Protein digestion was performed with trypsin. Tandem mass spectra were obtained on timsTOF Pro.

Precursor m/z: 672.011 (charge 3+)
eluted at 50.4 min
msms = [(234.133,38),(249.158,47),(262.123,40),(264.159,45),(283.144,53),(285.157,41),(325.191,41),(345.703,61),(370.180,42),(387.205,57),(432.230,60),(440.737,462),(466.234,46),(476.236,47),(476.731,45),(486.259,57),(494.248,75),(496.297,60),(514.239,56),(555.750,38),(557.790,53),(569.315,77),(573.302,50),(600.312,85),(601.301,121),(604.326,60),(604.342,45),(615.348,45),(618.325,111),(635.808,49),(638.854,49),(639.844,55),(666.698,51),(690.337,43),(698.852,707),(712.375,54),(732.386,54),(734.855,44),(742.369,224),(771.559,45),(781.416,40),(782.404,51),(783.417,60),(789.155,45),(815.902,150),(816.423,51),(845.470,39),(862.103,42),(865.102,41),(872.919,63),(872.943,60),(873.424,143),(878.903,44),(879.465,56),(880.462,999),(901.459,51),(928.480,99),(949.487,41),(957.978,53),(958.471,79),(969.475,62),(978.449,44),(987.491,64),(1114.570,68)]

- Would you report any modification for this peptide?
  Yes. Mods: deamidation on Q15.

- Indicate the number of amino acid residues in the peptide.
  The peptide has 19 residues.

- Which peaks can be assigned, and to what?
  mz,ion
496.297,y4
712.375,y6
783.417,y7
880.462,y8
440.737,y8²⁺
1114.570,y10
557.790,y10²⁺
698.852,y13²⁺
742.369,y14²⁺
815.902,y15²⁺
872.919,y16²⁺
957.978,y18²⁺
618.325,b6
987.491,b10
690.337,y13-NH3²⁺
600.312,b6-H2O
601.301,b6-NH3
969.475,b10-H2O
285.157,int. GLN
958.471,y18²⁺ isotope

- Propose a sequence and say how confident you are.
  VGLNFSPGQSFPASQ(deam)AHLR (very likely)